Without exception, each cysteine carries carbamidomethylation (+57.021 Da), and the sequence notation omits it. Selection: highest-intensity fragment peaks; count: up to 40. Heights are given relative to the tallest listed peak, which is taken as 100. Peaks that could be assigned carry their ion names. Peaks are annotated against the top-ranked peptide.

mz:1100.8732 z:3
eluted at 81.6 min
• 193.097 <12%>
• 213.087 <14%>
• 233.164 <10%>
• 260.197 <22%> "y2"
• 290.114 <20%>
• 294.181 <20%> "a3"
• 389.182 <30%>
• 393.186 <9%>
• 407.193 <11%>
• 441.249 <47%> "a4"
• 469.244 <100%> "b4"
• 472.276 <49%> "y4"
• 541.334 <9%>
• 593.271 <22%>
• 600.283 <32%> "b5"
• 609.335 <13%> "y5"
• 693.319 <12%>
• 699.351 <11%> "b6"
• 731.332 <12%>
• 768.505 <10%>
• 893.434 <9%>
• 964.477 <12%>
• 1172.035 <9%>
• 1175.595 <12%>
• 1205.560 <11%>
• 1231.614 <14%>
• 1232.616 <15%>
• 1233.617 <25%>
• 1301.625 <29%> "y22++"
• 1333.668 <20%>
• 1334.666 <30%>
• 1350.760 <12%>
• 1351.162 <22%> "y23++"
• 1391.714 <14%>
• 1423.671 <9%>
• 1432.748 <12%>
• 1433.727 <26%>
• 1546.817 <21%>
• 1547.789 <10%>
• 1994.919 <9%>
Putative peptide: [-17.0265]-QPIFMVAATLRPETMYGQTNCWLHPDIK, 60% or something else, 40%

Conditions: The sample was taken from Drosophila melanogaster. Experimental condition: material: ovary; genotype: transgenic Zucchini-TurboID; treatment: bait: Zucchini-TurboID; extract: streptavidin-enriched biotinylated peptides. The proteins underwent trypsin digestion. Fragmentation by HCD; spectra measured on Orbitrap Eclipse.